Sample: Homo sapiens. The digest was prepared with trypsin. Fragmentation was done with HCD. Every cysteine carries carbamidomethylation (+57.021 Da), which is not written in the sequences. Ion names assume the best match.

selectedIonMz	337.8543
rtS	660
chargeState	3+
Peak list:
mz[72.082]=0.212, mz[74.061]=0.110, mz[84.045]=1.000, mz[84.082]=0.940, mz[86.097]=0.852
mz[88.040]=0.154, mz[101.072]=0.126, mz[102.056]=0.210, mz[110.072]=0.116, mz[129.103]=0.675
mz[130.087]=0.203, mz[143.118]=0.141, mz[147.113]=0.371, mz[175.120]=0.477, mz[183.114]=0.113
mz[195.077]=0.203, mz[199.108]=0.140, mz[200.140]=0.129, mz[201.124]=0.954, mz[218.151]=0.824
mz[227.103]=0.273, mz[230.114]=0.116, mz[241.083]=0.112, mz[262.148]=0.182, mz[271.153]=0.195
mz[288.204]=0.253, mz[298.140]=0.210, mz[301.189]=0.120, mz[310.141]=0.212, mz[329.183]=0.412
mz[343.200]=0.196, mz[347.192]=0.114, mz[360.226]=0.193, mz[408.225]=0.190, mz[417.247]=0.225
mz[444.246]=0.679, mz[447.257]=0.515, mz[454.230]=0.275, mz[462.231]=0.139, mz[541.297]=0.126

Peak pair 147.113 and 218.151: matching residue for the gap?
The observed gap, 71.038, agrees with the residue mass of alanine (A), 71.037.

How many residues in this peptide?
Length: 9 residues.

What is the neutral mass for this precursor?
The m/z less the proton mass (1.00728), all multiplied by 3, is 1010.541 Da.

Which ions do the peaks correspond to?
84.045 is imm E-H2O | 201.124 is y(2)-NH3 | 84.082 is imm K-NH3 | 218.151 is y(2) | 444.246 is y(4) | 129.103 is y(1)-H2O | 329.183 is y(3)-H2O | 147.113 is y(1) | 454.230 is b(4)-NH3 | 72.082 is imm V | 298.140 is internal PEA | 102.056 is imm E | 130.087 is y(1)-NH3 | 343.200 is b(3) | 271.153 is y(5)^2+ | 262.148 is y(5)-H2O^2+ | 88.040 is imm D | 200.140 is y(2)-H2O | 101.072 is imm Q | 541.297 is y(5) | 347.192 is y(3) | 74.061 is y(1)^2+

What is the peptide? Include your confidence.
- KVDQPPEAK - very high